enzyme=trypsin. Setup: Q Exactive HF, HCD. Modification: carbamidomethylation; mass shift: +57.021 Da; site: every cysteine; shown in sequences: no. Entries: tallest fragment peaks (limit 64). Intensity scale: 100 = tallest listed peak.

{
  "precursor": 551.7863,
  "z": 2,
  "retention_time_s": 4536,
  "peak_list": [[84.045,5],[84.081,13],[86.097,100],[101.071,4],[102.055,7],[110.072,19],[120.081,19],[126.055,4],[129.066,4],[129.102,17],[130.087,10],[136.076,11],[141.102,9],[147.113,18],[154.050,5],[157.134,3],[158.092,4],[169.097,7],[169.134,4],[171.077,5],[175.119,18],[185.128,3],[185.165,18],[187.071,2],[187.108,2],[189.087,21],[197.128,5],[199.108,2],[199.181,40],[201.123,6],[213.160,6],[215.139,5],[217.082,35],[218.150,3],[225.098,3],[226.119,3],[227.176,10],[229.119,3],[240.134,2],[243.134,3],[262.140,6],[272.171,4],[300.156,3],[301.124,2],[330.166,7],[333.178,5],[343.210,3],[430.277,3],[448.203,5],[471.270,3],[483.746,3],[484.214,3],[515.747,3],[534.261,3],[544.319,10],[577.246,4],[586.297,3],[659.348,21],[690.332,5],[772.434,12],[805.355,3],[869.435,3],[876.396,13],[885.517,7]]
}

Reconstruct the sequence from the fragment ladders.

The 2+ precursor at m/z 551.7863 corresponds to a neutral mass of 1101.558 Da.

Starting from water plus a proton (19.018), the y series reads from the C-terminus:
y1 147.113: +128.095 = K
y2 262.140: +115.027 = D
y3 333.178: +71.038 = A
y4 448.203: +115.025 = D
y5 577.246: +129.043 = E
y6 690.332: +113.086 = L/I
y7 805.355: +115.023 = D
y8 876.396: +71.041 = A
Mass difference, last y ion to MH+: 226.17 = maybe L/I + L/I

So far the sequence reads {226.17}ADLEDADK, with masses in place of the unread parts. Read L as L or I.

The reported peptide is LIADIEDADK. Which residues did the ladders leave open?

LI accounts for the 226.17 gap (calc. 226.168).
Calculated mass 1101.555 Da; observed 1101.558 Da.

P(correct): 0.99
Fragment annotation: 84.045 = Imm-E-18, 84.081 = Imm-K-17, 86.097 = Imm-L/I, 102.055 = Imm-E, 129.102 = y_1-18, 130.087 = y_1-17, 147.113 = y_1, 199.181 = a_2, 227.176 = b_2, 262.140 = y_2, 300.156 = internal-IAD, 333.178 = y_3, 448.203 = y_4, 577.246 = y_5, 690.332 = y_6, 805.355 = y_7, 876.396 = y_8